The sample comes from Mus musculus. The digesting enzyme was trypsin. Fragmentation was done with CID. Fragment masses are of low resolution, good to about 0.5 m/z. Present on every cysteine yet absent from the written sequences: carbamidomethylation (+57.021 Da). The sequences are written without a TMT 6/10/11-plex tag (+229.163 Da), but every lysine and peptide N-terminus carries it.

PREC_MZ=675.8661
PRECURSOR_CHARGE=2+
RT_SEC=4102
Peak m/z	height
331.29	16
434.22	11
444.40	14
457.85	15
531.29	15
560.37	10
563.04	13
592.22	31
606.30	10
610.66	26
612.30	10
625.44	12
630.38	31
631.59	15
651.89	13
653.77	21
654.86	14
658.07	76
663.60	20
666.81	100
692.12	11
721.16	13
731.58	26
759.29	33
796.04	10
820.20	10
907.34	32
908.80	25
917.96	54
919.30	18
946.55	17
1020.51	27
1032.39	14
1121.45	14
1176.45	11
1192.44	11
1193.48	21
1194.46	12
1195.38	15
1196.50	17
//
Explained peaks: 592.22 [y5]; 721.16 [y6]; 907.34 [y8]; 1020.51 [y9]; 331.29 [b1]; 444.40 [b2]; 531.29 [b3]; 630.38 [b4]; 759.29 [b5]; 919.30 [b6]; 1032.39 [b7]; 1176.45 [b9]; 612.30 [b4-H2O]; 666.81 [parent-H2O(2+)]
Best match: TLSVECLGSR
Match probability: 99%
Modified residues: only the fixed ones; Error: +0.0 ppm; Matched intensity: 42%; Source protein: Docking protein 4 (Dok4, Q99KE3); Organism: Mus musculus; Residues whose order the peaks leave open: G8-S9